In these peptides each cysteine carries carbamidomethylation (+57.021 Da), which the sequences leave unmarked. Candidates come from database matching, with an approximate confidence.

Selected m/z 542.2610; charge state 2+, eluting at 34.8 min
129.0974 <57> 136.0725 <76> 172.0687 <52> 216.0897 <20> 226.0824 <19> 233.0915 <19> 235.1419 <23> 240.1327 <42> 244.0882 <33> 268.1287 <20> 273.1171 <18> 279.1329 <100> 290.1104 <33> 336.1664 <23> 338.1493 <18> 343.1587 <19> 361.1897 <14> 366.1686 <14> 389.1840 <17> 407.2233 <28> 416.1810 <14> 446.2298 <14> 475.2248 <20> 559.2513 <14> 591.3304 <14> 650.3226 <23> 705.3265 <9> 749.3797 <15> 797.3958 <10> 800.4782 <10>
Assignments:
* 279.1329 = y2
* 407.2233 = y3
* 650.3226 = y5
* 749.3797 = y6
* 172.0687 = b2
* 343.1587 = int(VNE)
Peptide candidates:
1. GNYVNEKPY	confident
Modified residues: none; Formula: C49H70N12O16; Mass error: +3.8 ppm; Bond coverage: 5 of 8; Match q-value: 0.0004

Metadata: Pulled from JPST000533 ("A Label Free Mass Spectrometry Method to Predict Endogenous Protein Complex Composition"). This sample is of Arabidopsis thaliana origin. Proteolysis: trypsin.